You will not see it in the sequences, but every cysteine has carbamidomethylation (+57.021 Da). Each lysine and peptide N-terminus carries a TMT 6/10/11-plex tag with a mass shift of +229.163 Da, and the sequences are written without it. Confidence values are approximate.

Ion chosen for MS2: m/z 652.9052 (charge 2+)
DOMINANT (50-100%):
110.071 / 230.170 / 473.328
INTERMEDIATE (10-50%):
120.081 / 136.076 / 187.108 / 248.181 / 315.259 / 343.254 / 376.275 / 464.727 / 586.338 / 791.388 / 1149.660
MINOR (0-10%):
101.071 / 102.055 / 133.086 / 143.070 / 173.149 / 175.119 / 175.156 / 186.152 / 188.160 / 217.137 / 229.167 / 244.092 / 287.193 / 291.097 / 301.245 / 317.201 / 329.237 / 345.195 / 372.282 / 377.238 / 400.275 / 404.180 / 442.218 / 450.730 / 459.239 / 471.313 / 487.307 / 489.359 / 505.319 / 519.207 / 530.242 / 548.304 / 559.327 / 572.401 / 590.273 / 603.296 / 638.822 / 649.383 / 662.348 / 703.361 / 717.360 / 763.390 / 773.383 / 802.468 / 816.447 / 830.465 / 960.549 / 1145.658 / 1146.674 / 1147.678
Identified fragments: 230.170 is whole tag | 376.275 is y1 | 442.218 is b2-17 | 459.239 is b2 | 489.359 is y2 | 703.361 is b4 | 816.447 is b5
Best match: NDIMLIK
Probability: 45%
Other candidates: another sequence or form 55%
Measured neutral mass: 1303.796 Da

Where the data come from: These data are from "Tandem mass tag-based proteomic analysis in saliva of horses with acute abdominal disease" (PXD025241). Taxon: Equus caballus. Recorded for this sample: material: saliva; mixed conditions: acute abdominal disease and healthy horses with pooled internal standard. Peptides were produced with trypsin as the protease. Run on Q Exactive Plus.